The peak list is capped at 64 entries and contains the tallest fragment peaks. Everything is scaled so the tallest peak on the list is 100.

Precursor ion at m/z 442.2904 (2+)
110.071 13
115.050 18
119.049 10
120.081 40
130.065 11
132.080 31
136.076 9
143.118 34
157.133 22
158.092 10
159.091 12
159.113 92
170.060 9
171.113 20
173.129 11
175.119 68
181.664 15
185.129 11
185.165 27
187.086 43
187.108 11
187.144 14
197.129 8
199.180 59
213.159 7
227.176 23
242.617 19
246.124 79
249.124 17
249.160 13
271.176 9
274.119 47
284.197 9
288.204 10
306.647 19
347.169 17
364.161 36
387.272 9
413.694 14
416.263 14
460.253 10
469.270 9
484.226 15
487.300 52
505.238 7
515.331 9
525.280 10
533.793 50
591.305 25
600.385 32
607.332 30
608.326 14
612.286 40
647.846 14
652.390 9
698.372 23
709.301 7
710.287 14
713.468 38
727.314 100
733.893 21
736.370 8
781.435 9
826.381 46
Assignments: a(2)+ at 143.118, y(1)-NH3+ at 158.092, b(2)+ at 171.113, y(1)+ at 175.119, y(2)-NH3+ at 271.176, b(3)+ at 284.197, y(2)+ at 288.204, y(4)+ at 416.263, y(5)+ at 487.300, y(6)+ at 600.385, y(7)+ at 713.468
Match: AVLLAAGLR (confidence 0.99)
Modified residues: none; Monoisotopic mass: 882.5651 Da; Mass error: +1.3 ppm; Bonds covered: 6 of 8; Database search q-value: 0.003; From protein: Glutamine synthetase (glnA2, P9WN37); Position in protein: 351-359; Peptide ends: one end was not made by the enzyme; Residues the ladder does not order: A1-V2, A6-G7

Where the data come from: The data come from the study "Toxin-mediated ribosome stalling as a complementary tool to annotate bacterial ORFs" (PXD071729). Organism of origin: Mycobacterium tuberculosis H37Rv. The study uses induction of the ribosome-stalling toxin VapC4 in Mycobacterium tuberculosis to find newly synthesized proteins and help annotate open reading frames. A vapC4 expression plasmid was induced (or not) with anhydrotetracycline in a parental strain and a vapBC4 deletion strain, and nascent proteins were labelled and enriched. Digestion enzyme: trypsin. The instrument was Orbitrap Eclipse.